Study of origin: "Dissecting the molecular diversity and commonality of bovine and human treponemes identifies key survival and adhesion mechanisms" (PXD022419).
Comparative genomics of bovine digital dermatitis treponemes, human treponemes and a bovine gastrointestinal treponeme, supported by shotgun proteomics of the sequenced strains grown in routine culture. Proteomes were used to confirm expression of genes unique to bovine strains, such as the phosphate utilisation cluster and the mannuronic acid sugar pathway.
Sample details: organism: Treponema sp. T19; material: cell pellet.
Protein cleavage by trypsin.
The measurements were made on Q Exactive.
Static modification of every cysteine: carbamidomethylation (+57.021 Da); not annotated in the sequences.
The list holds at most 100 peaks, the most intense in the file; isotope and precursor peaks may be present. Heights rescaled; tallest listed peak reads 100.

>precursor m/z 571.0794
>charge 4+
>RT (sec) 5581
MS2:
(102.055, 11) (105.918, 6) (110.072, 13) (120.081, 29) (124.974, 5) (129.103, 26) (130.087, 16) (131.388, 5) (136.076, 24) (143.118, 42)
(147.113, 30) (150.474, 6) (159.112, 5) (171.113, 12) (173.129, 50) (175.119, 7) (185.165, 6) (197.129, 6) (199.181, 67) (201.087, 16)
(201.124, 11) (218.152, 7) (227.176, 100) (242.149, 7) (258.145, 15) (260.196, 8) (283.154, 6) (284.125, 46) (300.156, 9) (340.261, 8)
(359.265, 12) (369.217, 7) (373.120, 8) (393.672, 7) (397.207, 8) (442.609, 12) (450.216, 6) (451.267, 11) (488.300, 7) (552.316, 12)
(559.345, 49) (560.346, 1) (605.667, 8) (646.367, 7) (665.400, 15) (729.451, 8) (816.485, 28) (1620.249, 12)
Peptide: IIIPADIQNM[Oxidation]AGLVSGIAEVLK
Confidence: high
Not ruled out: -
Calculated mass: 2280.2763 Da
Error: +5.3 ppm
Share of listed intensity explained: 64%
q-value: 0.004
From protein: Protein QmcA (HMPREF9195_01783, A0AA87TEC0)
Measured neutral mass: 2280.288 Da
Peaks accounted for: 102.055 (imm(E)) | 129.103 (y1-18) | 130.087 (y1-17) | 143.118 (internal-GL-28) | 147.113 (y1) | 171.113 (internal-GL) | 199.181 (a2) | 201.087 (internal-AE) | 227.176 (b2) | 242.149 (internal-IQ) | 258.145 (internal-SGI) | 260.196 (y2) | 284.125 (internal-PAD) | 300.156 (internal-ADI) | 340.261 (b3) | 359.265 (y3) | 397.207 (internal-IPAD) | 559.345 (y5) | 560.346 (y5 M+1) | 729.451 (y7) | 816.485 (y8)